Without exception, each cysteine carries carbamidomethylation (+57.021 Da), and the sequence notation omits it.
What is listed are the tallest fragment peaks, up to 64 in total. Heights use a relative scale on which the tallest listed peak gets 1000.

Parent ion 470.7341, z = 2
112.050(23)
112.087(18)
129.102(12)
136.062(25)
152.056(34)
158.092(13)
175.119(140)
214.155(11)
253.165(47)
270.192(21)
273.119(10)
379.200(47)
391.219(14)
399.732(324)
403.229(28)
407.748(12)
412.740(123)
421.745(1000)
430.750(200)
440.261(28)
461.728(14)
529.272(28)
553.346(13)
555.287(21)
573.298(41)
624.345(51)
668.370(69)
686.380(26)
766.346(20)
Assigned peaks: 175.119 = y1+ | 403.229 = y3+ | 270.192 = b2+ | 766.346 = b6+ | 158.092 = y1-NH3+ | 273.119 = y2-NH3+ | 573.298 = y5-H3PO4+ | 253.165 = b2-NH3+ | 440.261 = b4-H3PO4+ | 553.346 = b5-H3PO4+ | 668.370 = b6-H3PO4+ | 421.745 = prec-H3PO4++ | 461.728 = prec-H2O++ | 112.087 = R-NH3 immonium
Likeliest peptide: LRTS[Phospho]LDR
Estimated probability: 65%
Competing matches: LRT[Phospho]SLDR (prob. 35%)

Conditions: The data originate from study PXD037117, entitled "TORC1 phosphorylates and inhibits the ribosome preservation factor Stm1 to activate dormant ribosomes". Species in the dataset: Saccharomyces cerevisiae and Homo sapiens. Experimental condition: extract: phosphopeptides (Fe(III)-IMAC enrichment). The experiment used Orbitrap Fusion Lumos as its mass spectrometer.